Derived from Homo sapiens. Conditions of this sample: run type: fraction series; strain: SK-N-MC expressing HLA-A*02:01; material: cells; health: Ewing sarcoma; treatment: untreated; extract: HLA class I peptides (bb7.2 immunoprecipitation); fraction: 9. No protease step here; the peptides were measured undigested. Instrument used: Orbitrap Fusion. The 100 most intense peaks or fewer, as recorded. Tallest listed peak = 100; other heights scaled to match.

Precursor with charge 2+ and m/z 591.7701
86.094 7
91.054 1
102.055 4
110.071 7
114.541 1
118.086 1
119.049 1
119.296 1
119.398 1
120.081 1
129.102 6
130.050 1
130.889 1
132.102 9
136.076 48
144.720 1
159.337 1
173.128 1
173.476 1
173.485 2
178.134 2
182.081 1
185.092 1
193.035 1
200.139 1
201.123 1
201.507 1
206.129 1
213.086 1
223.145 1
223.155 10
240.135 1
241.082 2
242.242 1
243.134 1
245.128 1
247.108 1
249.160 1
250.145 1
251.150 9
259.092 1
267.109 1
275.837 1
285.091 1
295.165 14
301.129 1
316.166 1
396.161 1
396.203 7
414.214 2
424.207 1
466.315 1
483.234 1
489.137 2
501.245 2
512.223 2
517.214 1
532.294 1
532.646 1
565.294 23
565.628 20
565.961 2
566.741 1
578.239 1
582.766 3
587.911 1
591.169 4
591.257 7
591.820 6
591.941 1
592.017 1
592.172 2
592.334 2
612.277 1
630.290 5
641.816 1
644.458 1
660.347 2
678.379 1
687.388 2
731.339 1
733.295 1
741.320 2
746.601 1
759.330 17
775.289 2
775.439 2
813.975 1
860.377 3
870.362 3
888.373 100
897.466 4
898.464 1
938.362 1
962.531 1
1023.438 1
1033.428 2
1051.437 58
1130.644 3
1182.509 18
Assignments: y1 +L at 132.102, y2 +Y at 295.165, y3 +E at 424.207, b2 +HI at 251.150, b3 +Y at 414.214, b4 +S at 501.245, b5 +E at 630.290, b6 +E at 759.330, b7 +E at 888.373, b8 +Y at 1051.437, b3-H2O at 396.203, b4-H2O at 483.234, b5-H2O at 612.277, b6-H2O at 741.320, b7-H2O at 870.362, b8-H2O at 1033.428, b8-H2O²⁺ at 517.214, a2 at 223.155, a6 at 731.339, a7 at 860.377, a8 at 1023.438, precursor-H2O²⁺ at 582.766, internal EE-H2O at 241.082, internal EE at 259.092, imm. L/I at 86.094, imm. E at 102.055, imm. H at 110.071, imm. Y at 136.076
Call: HIYSEEEYL [near certain, 99%]
Modified residues: none; Elemental formula: C54H75N11O19; Calculated monoisotopic mass: 1181.5241 Da; Mass error: +1.3 ppm; Share of listed intensity explained: 68%; Cleavages seen: 7 of 8; From protein: WD repeat-containing protein 36 (WDR36, Q8NI36); Organism: Homo sapiens; Measured neutral mass: 1181.526 Da; Stretches of unproven order: H1-I2